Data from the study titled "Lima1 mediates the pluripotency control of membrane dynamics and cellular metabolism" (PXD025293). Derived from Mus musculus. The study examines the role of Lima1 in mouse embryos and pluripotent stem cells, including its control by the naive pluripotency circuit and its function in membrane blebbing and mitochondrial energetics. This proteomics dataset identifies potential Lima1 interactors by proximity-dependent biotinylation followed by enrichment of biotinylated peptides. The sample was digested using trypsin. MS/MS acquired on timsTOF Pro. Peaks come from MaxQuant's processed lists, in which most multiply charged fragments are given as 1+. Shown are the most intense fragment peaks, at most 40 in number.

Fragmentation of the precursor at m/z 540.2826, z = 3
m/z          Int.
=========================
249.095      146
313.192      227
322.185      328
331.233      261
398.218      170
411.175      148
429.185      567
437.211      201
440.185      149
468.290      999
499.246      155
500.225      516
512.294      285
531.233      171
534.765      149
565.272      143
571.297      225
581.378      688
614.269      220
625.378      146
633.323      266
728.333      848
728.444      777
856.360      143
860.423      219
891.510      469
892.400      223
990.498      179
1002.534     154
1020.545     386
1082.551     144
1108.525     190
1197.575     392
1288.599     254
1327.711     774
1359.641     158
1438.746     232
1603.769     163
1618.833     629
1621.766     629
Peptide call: YQHAVEYFLHAIK
Confidence: 99%
Molecular formula: C78H111N19O19
Calculated monoisotopic mass: 1617.8304 Da
Explained intensity: 65%
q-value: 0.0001
Source protein: Vacuolar protein sorting-associated protein 4A (Vps4a, Q8VEJ9)
Protein's organism: Mus musculus
Neutral mass: 1617.826 Da
Termini: one end was not made by the enzyme
Order not fixed by the main ion series: Y1-Q2, I12-K13
Explained peaks:
331.233: y3
468.290: y4
581.378: y5
728.444: y6
891.510: y7
1020.545: y8
1327.711: y11
429.185: b3
500.225: b4
728.333: b6
1288.599: b10
1359.641: b11
1002.534: y8-H2O
1438.746: y12-NH3
411.175: b3-H2O
1618.833: prec
322.185: internal LHA
398.218: internal FLH
437.211: internal HAVE